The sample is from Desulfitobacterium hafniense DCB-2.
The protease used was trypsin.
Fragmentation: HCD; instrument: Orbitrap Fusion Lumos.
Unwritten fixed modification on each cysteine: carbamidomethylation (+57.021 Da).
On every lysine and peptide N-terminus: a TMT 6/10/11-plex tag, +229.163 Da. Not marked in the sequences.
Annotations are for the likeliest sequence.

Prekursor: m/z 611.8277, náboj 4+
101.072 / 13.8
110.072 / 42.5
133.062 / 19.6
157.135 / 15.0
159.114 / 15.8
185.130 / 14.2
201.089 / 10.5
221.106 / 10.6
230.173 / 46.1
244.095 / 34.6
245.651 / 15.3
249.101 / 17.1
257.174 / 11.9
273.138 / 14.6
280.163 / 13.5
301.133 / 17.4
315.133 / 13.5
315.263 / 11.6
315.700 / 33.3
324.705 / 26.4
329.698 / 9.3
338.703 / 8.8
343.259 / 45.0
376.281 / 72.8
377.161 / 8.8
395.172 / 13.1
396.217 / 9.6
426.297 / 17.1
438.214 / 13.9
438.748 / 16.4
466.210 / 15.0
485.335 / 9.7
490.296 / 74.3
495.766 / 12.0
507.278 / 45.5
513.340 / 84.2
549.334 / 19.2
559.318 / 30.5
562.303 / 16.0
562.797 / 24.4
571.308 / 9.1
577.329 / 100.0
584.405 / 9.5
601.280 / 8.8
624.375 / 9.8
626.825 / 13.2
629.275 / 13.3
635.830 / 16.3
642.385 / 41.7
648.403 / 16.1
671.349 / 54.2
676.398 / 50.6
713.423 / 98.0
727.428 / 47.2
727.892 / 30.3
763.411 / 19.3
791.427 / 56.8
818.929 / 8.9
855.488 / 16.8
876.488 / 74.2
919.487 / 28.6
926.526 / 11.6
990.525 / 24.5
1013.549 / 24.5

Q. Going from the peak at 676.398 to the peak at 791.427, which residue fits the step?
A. With a residue mass of 115.027, aspartate (D) matches the gap of 115.029.

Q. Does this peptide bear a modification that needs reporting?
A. Yes. Modification(s): oxidation on M2.

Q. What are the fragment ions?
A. 376.281 is y1 +K, 513.340 is y2 +H, 257.174 is y2^2, 642.385 is y3 +E, 713.423 is y4 +A, 876.488 is y5 +Y, 438.748 is y5^2, 1013.549 is y6 +H, 507.278 is y6^2, 571.308 is y7^2 +Q, 635.830 is y8^2 +E, 671.349 is y9^2 +A, 727.892 is y10^2 +L, 763.411 is y11^2 +A, 343.259 is b1 +L, 490.296 is b2 +M[Oxidation], 577.329 is b3 +S, 676.398 is b4 +V, 791.427 is b5 +D, 919.487 is b6 +Q, 990.525 is b7 +A, 624.375 is y3-H2O, 562.303 is y7-H2O^2, 562.797 is y7-NH3^2, 626.825 is y8-H2O^2, 818.929 is y12-NH3^2, 426.297 is b2-CH4SO, 559.318 is b3-H2O, 727.428 is b5-CH4SO, 855.488 is b6-CH4SO, 926.526 is b7-CH4SO, 315.263 is a1, 549.334 is a3, 648.403 is a4, 157.135 is internal-AL-CO, 185.130 is internal-AL, 201.089 is internal-AE, 244.095 is internal-DQ, 273.138 is internal-HY-CO, 301.133 is internal-HY, 315.133 is internal-DQA, 377.161 is internal-EQH-H2O, 395.172 is internal-EQH, 466.210 is internal-AEQH, 101.072 is imm Q, 110.072 is imm H, 230.173 is intact tag

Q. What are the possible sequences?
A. LM[Oxidation]SVDQALAEQHYAEHK 0.99

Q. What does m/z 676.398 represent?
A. m/z 676.398 corresponds to b4, i.e. the first 4 residues (LMSV), charge 1+.